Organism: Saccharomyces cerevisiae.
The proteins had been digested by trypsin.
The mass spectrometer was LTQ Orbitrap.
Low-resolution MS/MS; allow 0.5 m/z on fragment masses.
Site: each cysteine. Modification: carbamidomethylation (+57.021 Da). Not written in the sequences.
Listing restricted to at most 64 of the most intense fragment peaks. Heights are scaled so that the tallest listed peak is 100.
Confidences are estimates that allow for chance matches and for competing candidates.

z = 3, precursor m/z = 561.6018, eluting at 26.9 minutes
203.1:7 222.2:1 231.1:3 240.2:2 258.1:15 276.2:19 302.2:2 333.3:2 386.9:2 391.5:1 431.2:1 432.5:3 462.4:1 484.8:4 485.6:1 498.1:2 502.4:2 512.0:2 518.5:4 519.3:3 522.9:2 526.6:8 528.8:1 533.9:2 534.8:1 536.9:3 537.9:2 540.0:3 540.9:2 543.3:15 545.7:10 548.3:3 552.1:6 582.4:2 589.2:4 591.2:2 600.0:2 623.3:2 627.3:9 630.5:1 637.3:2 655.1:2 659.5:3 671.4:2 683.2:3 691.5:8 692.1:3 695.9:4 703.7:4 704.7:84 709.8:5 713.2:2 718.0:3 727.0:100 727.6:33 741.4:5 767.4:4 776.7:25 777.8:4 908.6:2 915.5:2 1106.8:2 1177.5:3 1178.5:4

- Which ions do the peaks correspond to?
  - y2 +EK, 276.2
- y8++, 526.6
- y9++ +E, 591.2
- y10++ +A, 627.3
- y11++ +E, 691.5
- y12++ +A, 727.0
- y13++ +V, 776.7
- b2 +MV, 231.1
- b12++, 704.7
- y2-H2O, 258.1
- y12-H2O++, 718.0
- y13-H2O++, 767.4
- b7-H2O, 741.4
- a2, 203.1

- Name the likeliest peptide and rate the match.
  MVAEAEKFKEEDEK
Posterior probability: 0.99

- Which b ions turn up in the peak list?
  b2 and b12.